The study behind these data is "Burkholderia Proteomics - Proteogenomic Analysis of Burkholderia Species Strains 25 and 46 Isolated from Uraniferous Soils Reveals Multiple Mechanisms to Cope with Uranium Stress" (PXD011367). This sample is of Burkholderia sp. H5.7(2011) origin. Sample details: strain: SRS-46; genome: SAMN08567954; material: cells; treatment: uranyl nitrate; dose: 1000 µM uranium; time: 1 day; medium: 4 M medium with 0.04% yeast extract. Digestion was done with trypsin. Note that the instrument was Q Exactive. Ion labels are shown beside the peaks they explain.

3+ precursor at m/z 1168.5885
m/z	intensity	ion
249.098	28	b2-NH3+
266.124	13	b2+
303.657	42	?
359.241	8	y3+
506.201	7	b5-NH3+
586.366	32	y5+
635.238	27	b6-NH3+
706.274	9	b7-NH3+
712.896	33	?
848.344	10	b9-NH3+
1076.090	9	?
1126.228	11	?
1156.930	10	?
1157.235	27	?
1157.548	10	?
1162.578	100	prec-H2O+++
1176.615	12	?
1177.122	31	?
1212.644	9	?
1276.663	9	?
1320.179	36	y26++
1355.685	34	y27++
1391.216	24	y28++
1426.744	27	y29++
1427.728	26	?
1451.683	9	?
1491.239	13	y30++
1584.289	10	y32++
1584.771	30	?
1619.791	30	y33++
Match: QHAGEEAAAAGGESTTGINVVDNGVTRPLDLNALR
P(correct): 90%
Lower-ranked matches: -
PTMs: none | Molecular formula: C145H239N47O54 | Precursor error: +1.0 ppm | Matched intensity: 61% | Bonds covered: 9 of 34 | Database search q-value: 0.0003 | Source protein: Ribonucleoside-diphosphate reductase (DM43_2413, A0AA88Z2F8)